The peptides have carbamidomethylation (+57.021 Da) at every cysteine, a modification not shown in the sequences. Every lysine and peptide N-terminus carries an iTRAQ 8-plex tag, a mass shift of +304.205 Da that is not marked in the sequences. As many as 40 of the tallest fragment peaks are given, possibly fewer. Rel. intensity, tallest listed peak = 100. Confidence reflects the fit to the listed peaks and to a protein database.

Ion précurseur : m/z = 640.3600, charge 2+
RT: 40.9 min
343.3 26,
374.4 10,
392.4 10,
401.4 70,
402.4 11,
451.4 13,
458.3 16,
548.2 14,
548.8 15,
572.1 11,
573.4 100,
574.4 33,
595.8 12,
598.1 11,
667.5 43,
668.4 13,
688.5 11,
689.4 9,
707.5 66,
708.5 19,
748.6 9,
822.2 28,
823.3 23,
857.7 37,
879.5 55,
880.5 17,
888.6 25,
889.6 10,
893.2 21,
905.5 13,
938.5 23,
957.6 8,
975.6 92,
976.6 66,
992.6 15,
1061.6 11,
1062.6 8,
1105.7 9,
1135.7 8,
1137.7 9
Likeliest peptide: SSLDGDIIR [99%]
Calculated mass: 1278.7086 Da
Precursor mass error: -2.5 ppm
Intensity explained: 46%
Bond coverage: 6 of 8
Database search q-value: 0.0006
Protein: Leucyl-cystinyl aminopeptidase (Lnpep, P97629)
Location: 912-920
Order not fixed by the main ion series: S2-L3, G5-D6
Identified fragments:
  401.4 y3
  573.4 y5
  688.5 y6
  888.6 y8
  392.4 b1
  707.5 b4
  879.5 b6
  992.6 b7
  1105.7 b8
  451.4 a2
  402.4 y3+i
  574.4 y5+i
  708.5 b4+i
  880.5 b6+i
  889.6 y8+i

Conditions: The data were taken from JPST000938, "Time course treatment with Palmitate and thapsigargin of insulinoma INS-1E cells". Sample: Rattus rattus. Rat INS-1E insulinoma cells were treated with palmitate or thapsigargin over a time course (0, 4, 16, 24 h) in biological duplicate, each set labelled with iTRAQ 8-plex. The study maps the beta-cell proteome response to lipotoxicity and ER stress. Sample details: material: INS-1E insulinoma cells; strain: INS-1E. The enzyme used for digestion was trypsin. Precursors were fragmented using CID; instrument: LTQ Orbitrap Velos. Fragment masses are of low resolution, good to about 0.5 m/z.